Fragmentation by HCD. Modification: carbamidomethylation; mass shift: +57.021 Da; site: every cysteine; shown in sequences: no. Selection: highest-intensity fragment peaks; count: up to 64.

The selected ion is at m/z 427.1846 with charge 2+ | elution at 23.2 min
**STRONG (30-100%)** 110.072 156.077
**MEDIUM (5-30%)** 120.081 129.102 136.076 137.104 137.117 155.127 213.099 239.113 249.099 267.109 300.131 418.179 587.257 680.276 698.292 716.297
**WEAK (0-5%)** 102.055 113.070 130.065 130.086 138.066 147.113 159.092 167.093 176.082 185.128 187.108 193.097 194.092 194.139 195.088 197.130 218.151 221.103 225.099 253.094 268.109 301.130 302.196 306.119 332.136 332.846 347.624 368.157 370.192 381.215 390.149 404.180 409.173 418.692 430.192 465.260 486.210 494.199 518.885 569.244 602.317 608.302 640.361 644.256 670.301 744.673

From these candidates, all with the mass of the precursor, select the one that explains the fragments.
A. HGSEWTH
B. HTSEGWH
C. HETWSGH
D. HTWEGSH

It is C, HETWSGH.

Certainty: 99%
Interpreted peaks: 110.072 -> imm H; 156.077 -> y1; 267.109 -> b2; 300.131 -> y3; 213.099 -> y2; 239.113 -> a2; 587.257 -> y5; 249.099 -> b2-H2O; 698.292 -> b6; 716.297 -> y6; 680.276 -> b6-H2O; 418.179 -> precursor-H2O(2+); 486.210 -> y4; 569.244 -> y5-H2O; 368.157 -> b3; 195.088 -> y2-H2O; 138.066 -> y1-H2O; 159.092 -> imm W; 102.055 -> imm E